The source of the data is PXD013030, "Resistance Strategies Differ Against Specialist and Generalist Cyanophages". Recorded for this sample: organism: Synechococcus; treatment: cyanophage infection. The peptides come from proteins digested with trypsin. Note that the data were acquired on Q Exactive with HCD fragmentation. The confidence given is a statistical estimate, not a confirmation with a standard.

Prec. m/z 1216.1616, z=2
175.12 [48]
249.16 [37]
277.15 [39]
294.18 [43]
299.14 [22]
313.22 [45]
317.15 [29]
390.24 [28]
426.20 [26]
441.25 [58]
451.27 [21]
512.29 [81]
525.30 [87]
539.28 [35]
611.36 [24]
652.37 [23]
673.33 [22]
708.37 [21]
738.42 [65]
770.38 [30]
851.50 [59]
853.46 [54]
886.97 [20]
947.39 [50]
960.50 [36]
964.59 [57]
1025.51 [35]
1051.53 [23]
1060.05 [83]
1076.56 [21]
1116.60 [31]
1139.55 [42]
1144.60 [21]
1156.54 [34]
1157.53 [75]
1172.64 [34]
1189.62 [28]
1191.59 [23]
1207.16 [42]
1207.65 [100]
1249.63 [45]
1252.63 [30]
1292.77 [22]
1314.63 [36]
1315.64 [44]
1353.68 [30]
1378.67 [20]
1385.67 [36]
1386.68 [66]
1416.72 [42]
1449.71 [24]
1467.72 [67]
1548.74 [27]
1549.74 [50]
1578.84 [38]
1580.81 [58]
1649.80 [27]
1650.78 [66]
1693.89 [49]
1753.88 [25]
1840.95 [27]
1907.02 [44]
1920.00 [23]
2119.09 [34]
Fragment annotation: 277.15: y2-NH3, 294.18: y2, 313.22: b3, 426.20: internal-PDGGV, 441.25: y3, 512.29: y4, 525.30: b5, 539.28: internal-PDGGVI, 611.36: y5, 708.37: y6-NH3, 738.42: b8, 851.50: b9, 853.46: y7, 964.59: b10, 1025.51: y9, 1051.53: y20-NH3++, 1060.05: y20++, 1116.60: y21++, 1139.55: y10, 1207.16: precursor-H2O++, 1207.65: precursor-NH3++, 1252.63: y11, 1353.68: y12, 1449.71: y13-H2O, 1467.72: y13, 1578.84: b16, 1580.81: y14, 1693.89: y15, 1907.02: y18, 2119.09: y20
Candidate: KALPDGGVIINTLNGDQNVAFFK (90%)
PTMs: none
Elemental formula: C110H175N29O33
Intensity explained: 55%
Cleavages seen: 15 of 22
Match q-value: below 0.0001
Stretches of unproven order: K1-A2, P4-D5, G6-V8, G15-D16, Q17-N18, F22-K23